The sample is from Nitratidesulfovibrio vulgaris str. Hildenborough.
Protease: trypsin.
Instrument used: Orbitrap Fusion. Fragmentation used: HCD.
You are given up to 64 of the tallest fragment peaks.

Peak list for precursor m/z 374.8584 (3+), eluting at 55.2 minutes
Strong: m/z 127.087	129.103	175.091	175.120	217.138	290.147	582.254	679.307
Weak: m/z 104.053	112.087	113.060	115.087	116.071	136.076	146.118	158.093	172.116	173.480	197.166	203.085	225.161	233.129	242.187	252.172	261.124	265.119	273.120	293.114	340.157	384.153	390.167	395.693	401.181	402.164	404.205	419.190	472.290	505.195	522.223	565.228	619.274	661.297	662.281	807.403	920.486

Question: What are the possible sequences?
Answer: AMLKPYEDR
P(correct): 0.99

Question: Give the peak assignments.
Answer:
mz,ion
104.05,imm(M)
112.09,imm(R-NH3)
136.08,imm(Y)
158.09,y1-NH3
175.09,a2
175.12,y1
203.09,b2
233.13,internal PY-CO
242.19,internal LK
261.12,internal PY
265.12,internal YE-CO
273.12,y2-NH3
290.15,y2
293.11,internal YE
340.16,y5++
390.17,internal PYE
395.69,y6-NH3++
401.18,y3-H2O
402.16,y3-NH3
404.21,y6++
419.19,y3
505.20,internal PYED
565.23,y4-NH3
582.25,y4
661.30,y5-H2O
662.28,y5-NH3
679.31,y5
807.40,y6
920.49,y7